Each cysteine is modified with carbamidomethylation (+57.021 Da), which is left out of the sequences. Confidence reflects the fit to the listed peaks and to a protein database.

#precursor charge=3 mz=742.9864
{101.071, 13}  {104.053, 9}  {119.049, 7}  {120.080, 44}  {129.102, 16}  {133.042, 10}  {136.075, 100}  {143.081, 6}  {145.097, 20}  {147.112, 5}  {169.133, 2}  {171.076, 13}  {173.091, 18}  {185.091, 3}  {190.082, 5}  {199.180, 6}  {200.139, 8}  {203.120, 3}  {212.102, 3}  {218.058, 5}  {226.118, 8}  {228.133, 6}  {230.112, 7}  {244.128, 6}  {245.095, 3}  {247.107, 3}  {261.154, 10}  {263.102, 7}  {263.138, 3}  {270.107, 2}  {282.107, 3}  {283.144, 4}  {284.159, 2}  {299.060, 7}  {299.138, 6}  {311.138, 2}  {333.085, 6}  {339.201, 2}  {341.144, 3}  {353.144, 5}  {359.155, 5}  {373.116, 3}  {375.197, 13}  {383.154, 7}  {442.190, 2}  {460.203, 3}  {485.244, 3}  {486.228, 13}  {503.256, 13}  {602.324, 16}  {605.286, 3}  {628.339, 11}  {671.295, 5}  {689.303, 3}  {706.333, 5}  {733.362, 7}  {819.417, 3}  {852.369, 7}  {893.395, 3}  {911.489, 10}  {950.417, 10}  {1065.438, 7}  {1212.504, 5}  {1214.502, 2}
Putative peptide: TAADTTQYYFDGCMVQNNK - near certain
PTMs: only the fixed ones
Molecular formula: C94H139N25O34S2
Theoretical neutral mass: 2225.9358 Da
Bonds covered: 16 of 18
Source protein: Bm3738 (Bm1_42885, A0A0H5S9V5)
Residues: 123-141
Taxon: Brugia malayi
Neutral mass: 2225.937 Da
Cleavage: one end was not made by the enzyme
Residues the ladder does not order: T1-A2, T6-Q7
Peak identities: immonium Q = 101.071; immonium M = 104.053; immonium F = 120.080; y1-H2O = 129.102; immonium C(cam) = 133.042; immonium Y = 136.075; internal AA = 143.081; a2 = 145.097; y1 = 147.112; b2 = 173.091; internal VQ-CO = 200.139; internal TQ-H2O = 212.102; internal GC = 218.058; b3-H2O = 226.118; internal VQ = 228.133; internal TQ = 230.112; b3 = 244.128; y2 = 261.154; internal FD = 263.102; internal YF-CO = 283.144; internal YF = 311.138; internal DGC = 333.085; b4-H2O = 341.144; b4 = 359.155; y3 = 375.197; b5-H2O = 442.190; b5 = 460.203; y4-H2O = 485.244; y4-NH3 = 486.228; y4 = 503.256; y5 = 602.324; b7-H2O = 671.295; b7 = 689.303; y6 = 733.362; b8 = 852.369; y7 = 893.395; y8 = 950.417; y9 = 1065.438; y10 = 1212.504

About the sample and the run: The sample originates from Brugia malayi. Sample conditions: material: whole worms; time: adult female; treatment: PNGase F deglycosylation in 18O water; extract: total tryptic peptides (no enrichment). The proteins had been digested by trypsin. Mass spectrometer: Q Exactive. Fragmentation method: HCD.